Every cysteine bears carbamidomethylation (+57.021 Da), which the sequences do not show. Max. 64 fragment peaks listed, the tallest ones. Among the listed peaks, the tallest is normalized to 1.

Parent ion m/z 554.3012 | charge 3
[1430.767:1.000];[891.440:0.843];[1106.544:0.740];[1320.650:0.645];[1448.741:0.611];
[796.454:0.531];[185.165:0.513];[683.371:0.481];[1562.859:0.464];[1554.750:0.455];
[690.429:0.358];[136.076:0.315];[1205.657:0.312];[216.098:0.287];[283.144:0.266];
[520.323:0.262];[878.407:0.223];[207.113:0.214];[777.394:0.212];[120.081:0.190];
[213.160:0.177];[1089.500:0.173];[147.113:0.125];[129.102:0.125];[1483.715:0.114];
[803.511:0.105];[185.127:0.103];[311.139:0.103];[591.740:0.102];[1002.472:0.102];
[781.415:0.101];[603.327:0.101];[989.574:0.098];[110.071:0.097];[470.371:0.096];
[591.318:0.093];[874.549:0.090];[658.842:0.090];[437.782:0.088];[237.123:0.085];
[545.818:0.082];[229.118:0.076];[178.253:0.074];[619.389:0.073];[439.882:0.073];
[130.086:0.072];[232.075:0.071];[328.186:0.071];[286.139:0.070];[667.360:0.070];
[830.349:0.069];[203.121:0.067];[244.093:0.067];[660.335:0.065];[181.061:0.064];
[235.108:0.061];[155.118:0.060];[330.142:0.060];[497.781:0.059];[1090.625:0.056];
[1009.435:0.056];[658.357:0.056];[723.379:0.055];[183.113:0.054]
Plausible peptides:
#1 VLDQDTDAIAVHVVR[Label:13C(6)15N(4)] | 99%
Chemical formula: C65[13C]6H119N17[15N]4O24 | Calculated mass: 1659.8820 Da | Share of listed intensity explained: 28% | Bonds covered: 12 of 14 | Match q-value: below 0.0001 | Species: Homo sapiens | Neutral mass: 1659.882 Da | Residues the ladder does not order: H12-V14
Explained peaks: 110.071 (Imm-H) | 185.127 (y1) | 185.165 (a2) | 213.160 (b2) | 328.186 (b3) | 437.782 (y8++) | 520.323 (y4) | 545.818 (y10++) | 603.327 (y11++) | 619.389 (y5) | 658.357 (y12-H2O++) | 658.842 (y12-NH3++) | 667.360 (y12++) | 690.429 (y6) | 781.415 (y14++) | 803.511 (y7) | 874.549 (y8) | 989.574 (y9) | 1090.625 (y10) | 1205.657 (y11) | 1448.741 (y13)

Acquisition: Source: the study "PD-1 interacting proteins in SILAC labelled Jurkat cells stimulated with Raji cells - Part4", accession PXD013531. Source species: Homo sapiens. Conditions of this sample: strain: Jurkat T cells with heavy-labelled Raji B cells; material: PD-1-OST affinity-purified complexes from cell lysate; extract: Strep-Tactin affinity purification. Proteolytic enzyme: trypsin. Acquisition was done on Orbitrap Fusion Lumos. Fragments with a clear isotope pattern were recalculated as singly charged ions.